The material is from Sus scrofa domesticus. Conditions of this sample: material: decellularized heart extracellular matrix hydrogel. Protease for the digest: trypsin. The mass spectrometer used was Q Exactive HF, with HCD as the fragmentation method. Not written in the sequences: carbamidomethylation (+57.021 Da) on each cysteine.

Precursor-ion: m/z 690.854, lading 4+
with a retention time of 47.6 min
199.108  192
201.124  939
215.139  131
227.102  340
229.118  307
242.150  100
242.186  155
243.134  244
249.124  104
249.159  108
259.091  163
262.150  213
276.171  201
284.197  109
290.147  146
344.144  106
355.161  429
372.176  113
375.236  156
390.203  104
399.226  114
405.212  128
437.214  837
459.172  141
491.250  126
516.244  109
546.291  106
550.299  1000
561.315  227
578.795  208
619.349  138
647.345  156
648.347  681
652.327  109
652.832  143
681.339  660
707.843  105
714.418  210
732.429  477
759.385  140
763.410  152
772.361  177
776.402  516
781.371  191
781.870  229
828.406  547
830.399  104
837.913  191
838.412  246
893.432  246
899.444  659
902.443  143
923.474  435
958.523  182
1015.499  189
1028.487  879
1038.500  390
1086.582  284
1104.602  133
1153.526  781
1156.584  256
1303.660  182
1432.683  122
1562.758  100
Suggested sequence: IKIEFTPEQIEEFKEAFMLFDR (99%)
PTMs: none
Formula: C129H194N28O37S
Explained intensity: 62%
Backbone bonds with an ion: 15 of 21
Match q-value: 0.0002
Measured neutral mass: 2759.387 Da
Order not shown by the fragments: I1-K2, I3-T6, P7-E8, D21-R22
Fragment matches:
199.108 → internal TP
215.139 → internal IE-CO
227.102 → internal PE
242.150 → internal QI
242.186 → b2+
243.134 → internal IE
249.124 → internal FT
259.091 → internal EE
276.171 → internal FK
290.147 → y2+
355.161 → internal PEQ
372.176 → internal IEE
390.203 → internal IEF
405.212 → internal EFK
437.214 → y3+
491.250 → internal IEFT
550.299 → y4+
578.795 → y9++
652.327 → y10++
652.832 → y10++ M+1
681.339 → y5+
707.843 → y11-H2O++
714.418 → b6-H2O+
732.429 → b6+
772.361 → y12-H2O++
781.371 → y12++
781.870 → y12++ M+1
828.406 → y6+
837.913 → y13++
838.412 → y13++ M+1
893.432 → y14-NH3++
899.444 → y7+
958.523 → b8+
1028.487 → y8+
1086.582 → b9+
1156.584 → y9+
1303.660 → y10+
1432.683 → y11+
Probable co-eluting peptide: DLDDFQSWLSR, 2+, precursor 691.32. Ions: b2+ 229.118, y2+ 262.150, b3+ 344.144, y3+ 375.236, b4+ 459.172, y4+ 561.315, y5+ 648.347, y6+ 776.402, y7+ 923.474, y8+ 1038.500, y9+ 1153.526